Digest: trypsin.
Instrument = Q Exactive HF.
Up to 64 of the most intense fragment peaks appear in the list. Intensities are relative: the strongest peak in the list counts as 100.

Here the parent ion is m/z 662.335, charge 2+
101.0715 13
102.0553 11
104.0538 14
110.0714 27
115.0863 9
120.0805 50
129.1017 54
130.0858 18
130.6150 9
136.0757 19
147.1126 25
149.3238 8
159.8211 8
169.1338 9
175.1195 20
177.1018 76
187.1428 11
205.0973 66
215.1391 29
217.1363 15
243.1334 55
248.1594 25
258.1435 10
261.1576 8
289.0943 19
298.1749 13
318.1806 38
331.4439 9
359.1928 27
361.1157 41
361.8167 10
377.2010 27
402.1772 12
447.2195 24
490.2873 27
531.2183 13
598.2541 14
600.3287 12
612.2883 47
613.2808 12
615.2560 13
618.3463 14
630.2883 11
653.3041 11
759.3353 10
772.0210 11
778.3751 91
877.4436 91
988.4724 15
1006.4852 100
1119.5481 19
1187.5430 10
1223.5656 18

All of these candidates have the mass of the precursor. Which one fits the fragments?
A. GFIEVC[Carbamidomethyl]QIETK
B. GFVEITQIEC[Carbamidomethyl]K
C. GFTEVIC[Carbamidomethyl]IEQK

Candidate A. Matched b and y ions by option: 11 for A, 3 for B and 2 for C.

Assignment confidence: secure
Interpreted peaks: 1006.4852: y8+, 877.4436: y7+, 778.3751: y6+, 177.1018: a2+, 205.0973: b2+, 243.1334: IE internal, 129.1017: y1-H2O+, 120.0805: F immonium, 318.1806: b3+, 215.1391: IE-CO internal, 359.1928: y3-H2O+, 377.2010: y3+, 490.2873: y4+, 248.1594: y2+, 147.1126: y1+, 447.2195: b4+, 289.0943: C[Carbamidomethyl]Q internal, 130.0858: y1-NH3+, 988.4724: y8-H2O+, 618.3463: y5+, 101.0715: Q immonium, 531.2183: C[Carbamidomethyl]QIE internal, 600.3287: y5-H2O+, 402.1772: C[Carbamidomethyl]QI internal, 102.0553: E immonium, 261.1576: FI internal